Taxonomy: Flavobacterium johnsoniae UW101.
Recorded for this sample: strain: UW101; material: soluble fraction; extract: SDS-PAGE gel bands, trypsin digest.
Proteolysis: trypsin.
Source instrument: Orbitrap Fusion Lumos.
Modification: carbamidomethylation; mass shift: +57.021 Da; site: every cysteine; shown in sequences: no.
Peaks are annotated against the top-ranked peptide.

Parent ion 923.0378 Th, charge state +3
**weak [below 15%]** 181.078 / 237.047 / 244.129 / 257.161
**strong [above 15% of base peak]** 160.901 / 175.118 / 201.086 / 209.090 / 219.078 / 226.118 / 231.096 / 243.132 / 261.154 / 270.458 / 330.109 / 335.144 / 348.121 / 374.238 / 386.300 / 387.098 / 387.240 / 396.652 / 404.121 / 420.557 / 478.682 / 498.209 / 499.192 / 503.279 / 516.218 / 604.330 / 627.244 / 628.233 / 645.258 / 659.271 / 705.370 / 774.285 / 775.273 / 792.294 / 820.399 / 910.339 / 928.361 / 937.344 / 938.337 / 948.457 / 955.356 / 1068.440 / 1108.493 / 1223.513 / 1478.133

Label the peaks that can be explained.
y2 +NK = 261.154; y3 +I = 374.238; y4 +E = 503.279; y5 +T = 604.330; y6 +T = 705.370; y7 +D = 820.399; y9 +GA = 948.457; y10 +C = 1108.493; y11 +D = 1223.513; b4 = 516.218; b5 +E = 645.258; b6 +M(ox) = 792.294; b6 2+ = 396.652; b7 +Y = 955.356; b8 +L = 1068.440; y2-NH3 = 244.129; b3-H2O = 335.144; b4-H2O = 498.209; b4-NH3 = 499.192; b5-H2O = 627.244; b5-NH3 = 628.233; b6-H2O = 774.285; b6-NH3 = 775.273; b7-H2O = 937.344; b7-NH3 = 938.337; int EA = 201.086; int AM(ox) = 219.078; int TE = 231.096; int LE = 243.132; int EAM(ox)-H2O = 330.109; int EAM(ox) = 348.121; int DCGA = 404.121

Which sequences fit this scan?
QSHYEM(ox)YLEAM(ox)EDCGADTTEINK (confidence 99%)

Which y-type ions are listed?
y2, y3, y4, y5, y6, y7, y9, y10 and y11.

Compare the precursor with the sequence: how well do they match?
Expected m/z 923.0438; deviation -6.5 ppm.